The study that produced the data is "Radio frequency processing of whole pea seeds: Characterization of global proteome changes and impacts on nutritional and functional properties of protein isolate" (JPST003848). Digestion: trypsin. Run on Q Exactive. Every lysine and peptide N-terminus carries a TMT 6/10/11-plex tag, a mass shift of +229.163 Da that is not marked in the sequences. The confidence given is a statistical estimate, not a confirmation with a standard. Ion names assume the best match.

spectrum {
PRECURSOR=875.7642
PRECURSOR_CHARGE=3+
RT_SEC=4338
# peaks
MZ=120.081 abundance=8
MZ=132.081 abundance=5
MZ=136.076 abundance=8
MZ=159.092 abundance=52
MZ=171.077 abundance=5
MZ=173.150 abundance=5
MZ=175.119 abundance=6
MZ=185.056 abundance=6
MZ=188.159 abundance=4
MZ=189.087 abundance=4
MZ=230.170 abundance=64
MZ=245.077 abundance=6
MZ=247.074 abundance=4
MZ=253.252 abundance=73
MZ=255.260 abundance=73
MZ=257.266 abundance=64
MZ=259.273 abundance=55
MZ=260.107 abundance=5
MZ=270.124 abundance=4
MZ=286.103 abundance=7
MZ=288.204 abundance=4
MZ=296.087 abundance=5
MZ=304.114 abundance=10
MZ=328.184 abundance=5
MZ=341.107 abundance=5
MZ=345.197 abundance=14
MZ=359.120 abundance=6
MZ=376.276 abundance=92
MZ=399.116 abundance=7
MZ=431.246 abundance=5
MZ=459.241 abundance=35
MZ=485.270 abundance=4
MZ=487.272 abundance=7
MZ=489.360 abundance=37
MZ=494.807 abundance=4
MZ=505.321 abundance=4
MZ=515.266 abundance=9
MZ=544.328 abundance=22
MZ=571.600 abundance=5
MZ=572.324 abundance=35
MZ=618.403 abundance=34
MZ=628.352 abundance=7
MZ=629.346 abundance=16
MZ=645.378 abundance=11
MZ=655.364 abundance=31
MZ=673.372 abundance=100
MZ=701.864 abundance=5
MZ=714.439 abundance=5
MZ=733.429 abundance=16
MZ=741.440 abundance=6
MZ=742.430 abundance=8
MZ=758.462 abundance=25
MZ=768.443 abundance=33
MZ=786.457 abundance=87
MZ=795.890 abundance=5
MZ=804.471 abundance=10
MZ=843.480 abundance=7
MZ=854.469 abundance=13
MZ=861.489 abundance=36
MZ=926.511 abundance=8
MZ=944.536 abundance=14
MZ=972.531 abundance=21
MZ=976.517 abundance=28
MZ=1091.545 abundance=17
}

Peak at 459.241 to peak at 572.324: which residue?
The gap is 113.083, which matches leucine or isoleucine (L/I), residue mass 113.084.

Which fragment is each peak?
376.276: y1 +K, 489.360: y2 +I, 618.403: y3 +E, 733.429: y4 +D, 804.471: y5 +A, 861.489: y6 +G, 431.246: y6^2+, 976.517: y7 +D, 1091.545: y8 +D, 345.197: b1 +D, 459.241: b2 +N, 572.324: b3 +L, 673.372: b4 +T, 786.457: b5 +L, 972.531: b6 +W, 843.480: y6-18, 655.364: b4-18, 768.443: b5-18, 544.328: a3, 645.378: a4, 758.462: a5, 944.536: a6, 171.077: int TS-18, 189.087: int TS, 245.077: int DE, 247.074: int DM, 260.107: int MQ, 286.103: int TSD-18, 304.114: int TSD, 359.120: int QDD, 159.092: imm W, 230.170: cleaved tag

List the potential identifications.
DNLTLWTSDMQDDGADEIK - 99%

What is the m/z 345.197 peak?
The ion b1 gives the peak at m/z 345.197; it corresponds to the first residue (D), charge 1+.

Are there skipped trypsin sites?
None.